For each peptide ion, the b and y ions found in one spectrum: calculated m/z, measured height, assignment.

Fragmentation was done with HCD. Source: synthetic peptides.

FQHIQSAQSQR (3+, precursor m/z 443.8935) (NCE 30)
175.119 14 y(1)
303.178 12 y(2)
327.672 7 b(5)^2
371.188 7 b(6)^2
390.210 83 y(3)
413.193 46 b(3)
518.268 100 y(4)
526.277 16 b(4)
527.773 8 y(9)^2
589.305 24 y(5)
654.336 12 b(5)
676.337 43 y(6)
741.368 13 b(6)
804.396 8 y(7)
812.405 6 b(7)

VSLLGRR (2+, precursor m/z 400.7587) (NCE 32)
175.119 80 y(1)
187.108 31 b(2)
251.166 10 y(4)^2
300.192 7 b(3)
307.708 44 y(5)^2
351.224 100 y(6)^2
388.242 30 y(3)
501.326 34 y(4)
614.410 21 y(5)
626.398 13 b(6)
701.442 39 y(6)

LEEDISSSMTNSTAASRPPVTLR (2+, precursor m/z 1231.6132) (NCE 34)
175.119 39 y(1)
243.134 21 b(2)
288.203 6 y(2)
372.177 4 b(3)
389.251 8 y(3)
487.203 24 b(4)
584.844 3 y(11)^2
585.372 3 y(5)
600.288 4 b(5)
628.359 4 y(12)^2
682.425 71 y(6)
685.381 4 y(13)^2
687.320 3 b(6)
735.905 3 y(14)^2
801.425 3 y(15)^2
838.526 2 y(7)
844.941 8 y(16)^2
888.457 7 y(17)^2
925.558 2 y(8)
931.973 9 y(18)^2
988.515 100 y(19)^2
1046.029 17 y(20)^2
1067.632 2 y(10)
1110.550 17 y(21)^2
1175.071 3 y(22)^2
1470.802 3 y(14)
1601.843 2 y(15)
1780.802 13 b(17)

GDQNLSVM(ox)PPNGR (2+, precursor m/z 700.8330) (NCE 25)
173.056 3 b(2)
175.119 3 y(1)
232.140 3 y(2)
301.114 5 b(3)
415.157 7 b(4)
443.236 2 y(4)
528.241 24 b(5)
540.289 100 y(5)
614.809 3 y(11)^2
615.273 4 b(6)
687.324 33 y(6)
714.342 4 b(7)
786.393 26 y(7)
861.377 15 b(8)
873.425 68 y(8)
986.509 18 y(9)
1100.552 12 y(10)

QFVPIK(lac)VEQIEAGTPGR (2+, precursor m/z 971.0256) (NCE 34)
175.119 20 y(1)
232.140 4 y(2)
276.134 47 b(2)
329.193 23 y(3)
375.203 37 b(3)
430.241 6 y(4)
487.262 10 y(5)
558.299 17 y(6)
687.342 18 y(7)
783.928 6 y(14)^2
800.426 10 y(8)
833.462 2 y(15)^2
928.485 16 y(9)
1057.527 35 y(10)
1156.596 40 y(11)
1356.712 34 y(12)
1469.796 6 y(13)
1566.849 100 y(14)

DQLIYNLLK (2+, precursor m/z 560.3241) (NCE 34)
147.113 12 y(1)
244.093 100 b(2)
244.166 1 y(4)^2
260.197 12 y(2)
357.177 21 b(3)
373.281 12 y(3)
470.261 1 b(4)
487.324 15 y(4)
650.387 56 y(5)
763.471 42 y(6)
876.555 42 y(7)

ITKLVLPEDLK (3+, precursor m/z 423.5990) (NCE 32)
147.113 17 y(1)
215.139 6 b(2)
260.197 41 y(2)
278.197 1 b(5)^2
301.163 22 y(5)^2
343.234 12 b(3)
375.224 19 y(3)
456.318 21 b(4)
504.266 13 y(4)
555.386 28 b(5)
601.319 100 y(5)
668.471 3 b(6)
714.403 9 y(6)
813.472 6 y(7)
926.556 9 y(8)

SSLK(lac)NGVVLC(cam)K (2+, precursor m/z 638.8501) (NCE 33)
147.113 100 y(1)
175.071 47 b(2)
288.155 23 b(3)
307.143 7 y(2)
420.228 8 y(3)
488.271 23 b(4)
602.314 5 b(5)
659.336 11 b(6)
675.386 31 y(6)
758.404 6 b(7)
857.473 4 b(8)

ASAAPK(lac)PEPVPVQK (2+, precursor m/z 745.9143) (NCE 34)
147.113 14 y(1)
159.076 6 b(2)
230.114 40 b(3)
275.171 11 y(2)
301.151 17 b(4)
374.240 3 y(3)
398.203 2 b(5)
471.293 78 y(4)
547.316 6 y(9)^2
595.843 25 y(10)^2
598.320 5 b(6)
667.414 38 y(6)
796.456 2 y(7)
824.415 3 b(8)
893.509 100 y(8)
1093.625 7 y(9)
1190.678 48 y(10)

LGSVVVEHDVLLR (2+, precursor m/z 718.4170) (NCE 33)
171.113 2 b(2)
175.119 3 y(1)
258.145 77 b(3)
288.203 2 y(2)
357.213 100 b(4)
411.229 3 b(8)^2
456.282 1 b(5)
540.314 14 y(9)^2
589.848 15 y(10)^2
1079.621 84 y(9)
1148.631 1 b(11)
1178.689 38 y(10)

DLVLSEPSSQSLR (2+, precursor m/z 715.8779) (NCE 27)
175.119 2 y(1)
229.118 53 b(2)
328.187 66 b(3)
375.235 2 y(3)
387.709 4 y(7)^2
441.271 14 b(4)
503.294 1 y(4)
528.303 5 b(5)
552.288 4 y(10)^2
590.326 1 y(5)
601.822 3 y(11)^2
657.345 3 b(6)
677.358 3 y(6)
774.410 100 y(7)
903.453 21 y(8)
990.485 59 y(9)
1103.569 36 y(10)
1202.638 3 y(11)

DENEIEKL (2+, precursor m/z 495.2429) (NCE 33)
132.102 67 y(1)
245.077 63 b(2)
260.197 100 y(2)
359.120 22 b(3)
389.239 54 y(3)
488.162 36 b(4)
502.324 36 y(4)
631.366 17 y(5)
745.409 54 y(6)

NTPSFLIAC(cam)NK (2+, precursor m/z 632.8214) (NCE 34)
147.113 22 y(1)
216.098 36 b(2)
261.156 27 y(2)
313.151 2 b(3)
421.186 43 y(3)
492.223 94 y(4)
525.276 36 y(9)^2
605.308 68 y(5)
718.392 48 y(6)
865.460 51 y(7)
952.492 67 y(8)
1049.545 100 y(9)

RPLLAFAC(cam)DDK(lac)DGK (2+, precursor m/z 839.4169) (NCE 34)
147.113 56 y(1)
204.134 100 y(2)
319.161 66 y(3)
367.245 16 b(3)
519.277 42 y(4)
551.366 28 b(5)
634.304 25 y(5)
769.472 21 b(7)
1531.721 52 b(13)